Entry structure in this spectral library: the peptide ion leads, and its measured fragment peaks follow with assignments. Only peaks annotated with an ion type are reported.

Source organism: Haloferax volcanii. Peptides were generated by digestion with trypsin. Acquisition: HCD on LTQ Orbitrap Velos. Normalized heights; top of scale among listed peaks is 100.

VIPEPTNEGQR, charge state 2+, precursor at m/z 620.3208
801.385 100.0 = y7
1027.482 44.4 = y9
199.108 42.4 = PT internal
185.165 22.7 = a2
401.196 18.3 = y7++
227.103 16.3 = PE internal
704.332 15.6 = y6
175.119 14.8 = y1
603.290 12.9 = y5
930.428 10.3 = y8
360.200 9.0 = y3
784.358 5.8 = y7-NH3
912.421 5.3 = y8-H2O
213.160 4.0 = b2
586.259 3.6 = y5-NH3
171.111 3.6 = PT-CO internal
783.376 3.5 = y7-H2O
1010.449 3.0 = y9-NH3
686.326 2.9 = y6-H2O
489.238 2.8 = y4
687.303 2.7 = y6-NH3
112.088 2.2 = imm R-NH3
Conf.: almost certain, 99%

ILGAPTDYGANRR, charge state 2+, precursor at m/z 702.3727
368.696 100.0 = y6++
284.197 88.8 = b3
199.180 75.6 = a2
175.119 60.6 = y1
525.260 59.4 = y9++
227.176 48.9 = b2
1032.486 39.1 = y9-NH3
736.385 35.5 = y6
580.283 31.1 = y11-H2O++
1049.512 29.6 = y9
719.359 28.7 = y6-NH3
314.135 28.2 = PTD internal
645.833 25.3 = y12++
1160.544 24.9 = y11-NH3
171.113 24.3 = LG internal
516.746 20.7 = y9-NH3++
834.386 19.6 = y7-NH3
935.434 18.4 = y8-NH3
1177.574 17.5 = y11
589.291 16.9 = y11++
112.087 15.6 = imm R-NH3
556.296 12.5 = y5-NH3
136.076 12.3 = imm Y
327.240 10.4 = a4
242.150 10.3 = LGA internal
560.774 9.4 = y10++
296.124 8.1 = PTD-H2O internal
199.108 7.9 = PT internal
355.236 7.4 = b4
331.224 6.7 = y2
573.324 6.3 = y5
1031.490 6.1 = y9-H2O
158.092 6.0 = y1-NH3
851.401 5.9 = y7
428.238 5.0 = y3-NH3
157.108 4.8 = y1-H2O
516.247 4.8 = y9-H2O++
Conf.: almost certain, 99%

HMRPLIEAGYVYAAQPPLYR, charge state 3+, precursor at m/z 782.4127
136.076 100.0 = imm Y
645.372 76.9 = y5
1005.528 58.5 = b9
110.071 57.8 = imm H
503.269 47.0 = b9++
1078.571 38.3 = y9
915.506 36.0 = y8
844.467 35.2 = y7
1140.595 30.3 = a10
1168.596 30.1 = b10
628.347 24.1 = y5-NH3
584.801 22.7 = b10++
474.760 19.6 = b8++
175.119 17.1 = y1
773.428 16.7 = y6
548.317 15.3 = y4
439.238 15.2 = b7++
235.108 10.1 = YA internal
877.473 9.9 = b7
1177.632 8.8 = y10
748.423 7.2 = b6
635.345 7.0 = b5
634.334 6.8 = b11++
531.297 6.8 = y4-NH3
306.145 6.5 = YAA internal
318.179 6.5 = b5++
756.399 5.7 = y6-NH3
323.192 5.4 = y5++
207.113 5.3 = YA-CO internal
308.196 4.8 = PPL internal
1267.673 4.7 = b11
338.186 4.2 = y2
271.142 4.2 = AAQ internal
Conf.: almost certain, 99%